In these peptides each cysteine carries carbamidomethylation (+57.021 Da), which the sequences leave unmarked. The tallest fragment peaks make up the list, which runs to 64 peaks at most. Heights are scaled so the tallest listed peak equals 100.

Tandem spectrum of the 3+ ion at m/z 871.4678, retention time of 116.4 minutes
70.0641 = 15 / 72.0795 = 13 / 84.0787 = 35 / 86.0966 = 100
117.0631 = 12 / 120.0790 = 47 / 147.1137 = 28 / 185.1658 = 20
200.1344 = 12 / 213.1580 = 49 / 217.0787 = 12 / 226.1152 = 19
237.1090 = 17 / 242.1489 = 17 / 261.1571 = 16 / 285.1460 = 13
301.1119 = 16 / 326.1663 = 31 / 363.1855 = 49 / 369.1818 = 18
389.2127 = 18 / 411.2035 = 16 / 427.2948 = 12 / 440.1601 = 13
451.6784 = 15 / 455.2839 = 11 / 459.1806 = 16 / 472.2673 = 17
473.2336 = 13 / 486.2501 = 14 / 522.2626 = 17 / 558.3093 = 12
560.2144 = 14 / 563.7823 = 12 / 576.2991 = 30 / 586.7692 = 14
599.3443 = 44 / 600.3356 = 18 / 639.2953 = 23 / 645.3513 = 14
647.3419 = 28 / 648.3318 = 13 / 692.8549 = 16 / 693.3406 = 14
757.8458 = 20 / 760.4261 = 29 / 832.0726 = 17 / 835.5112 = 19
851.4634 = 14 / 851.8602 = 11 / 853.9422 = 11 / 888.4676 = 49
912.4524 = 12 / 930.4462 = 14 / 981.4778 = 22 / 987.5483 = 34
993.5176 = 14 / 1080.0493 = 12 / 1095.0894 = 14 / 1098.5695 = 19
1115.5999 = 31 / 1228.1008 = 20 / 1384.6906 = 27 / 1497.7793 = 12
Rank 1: VILEGSPESPLDFIQVQIANVESK
Confidence: 0.99
Modifications: none | Chemical formula: C117H190N28O39 | Backbone bonds with an ion: 13 of 23 | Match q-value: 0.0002 | Observed mass: 2611.382 Da
Labelled peaks: 86.0966 Imm-L/I; 213.1580 b2; 363.1855 y3; 888.4676 y8; 120.0790 Imm-F; 599.3443 b6; 987.5483 y9; 1115.5999 y10; 576.2991 y5; 760.4261 y7; 147.1137 y1; 647.3419 y6; 1384.6906 b13; 639.2953 int PESPLD; 185.1658 a2; 1098.5695 y10-NH3; 242.1489 int IQ; 261.1571 int FI; 70.0641 Imm-P; 72.0795 Imm-V; 1497.7793 b14; 558.3093 y10 2+; 912.4524 b9; 455.2839 b4

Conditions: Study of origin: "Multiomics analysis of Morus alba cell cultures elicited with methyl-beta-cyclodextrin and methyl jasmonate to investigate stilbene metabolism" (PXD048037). Species: Morus alba. Sample conditions: material: suspension culture cells; extract: total protein, phenol extraction, tryptic digest. enzyme=trypsin. Acquired on 6550 iFunnel Q-TOF LC/MS with CID.